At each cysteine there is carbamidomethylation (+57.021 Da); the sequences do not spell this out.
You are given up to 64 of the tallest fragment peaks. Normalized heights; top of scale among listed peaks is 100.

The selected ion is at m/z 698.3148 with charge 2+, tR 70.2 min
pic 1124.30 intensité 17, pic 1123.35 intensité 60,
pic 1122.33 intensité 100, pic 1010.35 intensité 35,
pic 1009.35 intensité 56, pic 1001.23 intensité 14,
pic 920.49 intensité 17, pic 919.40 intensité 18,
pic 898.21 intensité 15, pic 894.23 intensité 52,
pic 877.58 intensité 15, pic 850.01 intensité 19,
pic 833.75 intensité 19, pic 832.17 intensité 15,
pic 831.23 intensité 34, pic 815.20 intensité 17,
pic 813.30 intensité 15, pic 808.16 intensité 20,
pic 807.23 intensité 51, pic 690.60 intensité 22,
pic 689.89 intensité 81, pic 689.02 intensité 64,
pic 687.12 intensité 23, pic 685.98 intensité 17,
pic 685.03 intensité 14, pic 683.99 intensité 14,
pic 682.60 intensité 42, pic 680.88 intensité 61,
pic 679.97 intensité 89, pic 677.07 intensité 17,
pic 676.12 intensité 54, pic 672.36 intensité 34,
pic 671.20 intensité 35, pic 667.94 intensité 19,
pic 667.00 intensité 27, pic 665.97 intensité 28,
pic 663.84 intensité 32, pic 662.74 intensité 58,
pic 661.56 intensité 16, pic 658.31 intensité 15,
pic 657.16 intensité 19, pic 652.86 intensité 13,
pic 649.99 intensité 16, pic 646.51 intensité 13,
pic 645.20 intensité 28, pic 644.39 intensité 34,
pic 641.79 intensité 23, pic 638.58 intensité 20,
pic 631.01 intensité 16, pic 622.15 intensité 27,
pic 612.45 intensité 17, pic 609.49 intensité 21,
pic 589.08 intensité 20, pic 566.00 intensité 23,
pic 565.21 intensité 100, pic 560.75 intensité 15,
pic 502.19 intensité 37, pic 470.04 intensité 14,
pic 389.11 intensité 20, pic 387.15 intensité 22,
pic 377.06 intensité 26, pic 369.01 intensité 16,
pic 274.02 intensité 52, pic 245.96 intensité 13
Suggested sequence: LCLDSIEGMSDR [firm]
Chemical formula: C55H94N16O22S2; Theoretical neutral mass: 1394.6170 Da; Precursor mass error: -1.4 ppm; Cleavages seen: 7 of 11; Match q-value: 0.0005; Source protein: Uncharacterized protein (PIBRA_LOCUS11085, A0A9P0TTM9)
Peak identities: y3 (377.06) | y5 (565.21) | y7 (807.23) | y8 (894.23) | y9 (1009.35) | y10 (1122.33) | y11^2 (641.79) | b2 (274.02) | b3 (387.15) | b4 (502.19) | b5 (589.08) | b7 (831.23) | b3-H2O (369.01) | b7-H2O (813.30) | b9-H2O (1001.23) | a2 (245.96) | precursor-H2O^2 (689.02) | y7 iso1 (808.16) | b7 iso1 (832.17) | y9 iso1 (1010.35) | y10 iso1 (1123.35)

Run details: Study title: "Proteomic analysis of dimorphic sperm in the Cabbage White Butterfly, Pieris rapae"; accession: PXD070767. The specimen is from Pieris rapae rapae. Conditions of this sample: health: wild-caught adult male. The sample was digested using trypsin. Recorded with CID fragmentation (instrument: Orbitrap Fusion Lumos). Fragment m/z values are accurate only to about 0.5.